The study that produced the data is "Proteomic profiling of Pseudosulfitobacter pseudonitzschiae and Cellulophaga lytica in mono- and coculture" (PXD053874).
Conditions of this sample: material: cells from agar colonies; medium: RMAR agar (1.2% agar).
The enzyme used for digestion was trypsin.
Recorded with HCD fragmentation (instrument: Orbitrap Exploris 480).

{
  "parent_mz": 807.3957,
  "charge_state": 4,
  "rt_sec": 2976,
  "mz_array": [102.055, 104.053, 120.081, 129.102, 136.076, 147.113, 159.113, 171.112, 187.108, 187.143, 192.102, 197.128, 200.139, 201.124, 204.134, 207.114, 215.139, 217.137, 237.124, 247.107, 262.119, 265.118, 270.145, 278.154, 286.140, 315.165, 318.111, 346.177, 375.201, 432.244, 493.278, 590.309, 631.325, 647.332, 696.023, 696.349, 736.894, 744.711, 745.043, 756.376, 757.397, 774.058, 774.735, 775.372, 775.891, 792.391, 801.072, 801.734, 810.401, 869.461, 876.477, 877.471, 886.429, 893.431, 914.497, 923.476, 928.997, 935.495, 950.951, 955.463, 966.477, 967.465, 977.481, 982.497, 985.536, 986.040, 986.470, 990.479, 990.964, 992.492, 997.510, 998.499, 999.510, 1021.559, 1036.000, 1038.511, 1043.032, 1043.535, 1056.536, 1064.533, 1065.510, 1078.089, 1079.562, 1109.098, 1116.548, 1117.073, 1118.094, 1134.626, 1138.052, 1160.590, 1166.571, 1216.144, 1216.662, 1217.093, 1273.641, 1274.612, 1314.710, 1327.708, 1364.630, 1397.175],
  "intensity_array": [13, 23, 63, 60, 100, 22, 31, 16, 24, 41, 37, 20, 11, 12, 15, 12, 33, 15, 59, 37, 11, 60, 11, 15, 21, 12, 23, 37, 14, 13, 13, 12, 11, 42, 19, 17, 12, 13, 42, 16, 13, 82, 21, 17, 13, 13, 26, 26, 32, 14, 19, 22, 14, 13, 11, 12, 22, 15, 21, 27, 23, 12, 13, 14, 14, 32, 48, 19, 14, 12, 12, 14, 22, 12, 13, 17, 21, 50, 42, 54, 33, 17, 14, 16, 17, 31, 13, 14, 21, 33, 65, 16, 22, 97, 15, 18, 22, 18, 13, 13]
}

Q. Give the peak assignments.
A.
147.113 → y1 +K
204.134 → y2 +G
432.244 → y4 +VE
590.309 → y6 +GT
647.332 → y7 +G
810.401 → y8 +Y
923.476 → y9 +I
1038.511 → y10 +D
1364.630 → y12 +YY
886.429 → y16²⁺
950.951 → y17²⁺ +E
986.470 → y18²⁺ +A
1036.000 → y19²⁺ +V
1064.533 → y20²⁺ +G
1138.052 → y21²⁺ +F
1166.571 → y22²⁺ +G
1217.093 → y23²⁺ +T
1273.641 → y24²⁺ +I
265.118 → b2 +YT
129.102 → y1-H2O
187.108 → y2-NH3
315.165 → y3-H2O
792.391 → y8-H2O
977.481 → y18-H2O²⁺
247.107 → b2-H2O
346.177 → b3-H2O
237.124 → a2
262.119 → internal GFG
286.140 → internal VAD
318.111 → internal ADM
375.201 → internal FGVA
102.055 → E immonium
104.053 → M immonium
120.081 → F immonium
136.076 → Y immonium

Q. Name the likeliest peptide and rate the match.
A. YTVADMITGFGVAEAAKHYYDIYGGTVEGK
ID confidence: 0.99

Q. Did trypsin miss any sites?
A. No cut occurred after K17, so the count is 1.

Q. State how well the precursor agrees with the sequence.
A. The expected m/z is 807.3905, making the error +6.4 ppm.

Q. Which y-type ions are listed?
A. y1, y2, y4, y6, y7, y8, y9, y10, y12, y16, y17, y18, y19, y20, y21, y22, y23 and y24.

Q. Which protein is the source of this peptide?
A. Glu/Leu/Phe/Val dehydrogenase (Celly_2037, F0RDU8, Cellulophaga lytica), residues 178 to 207.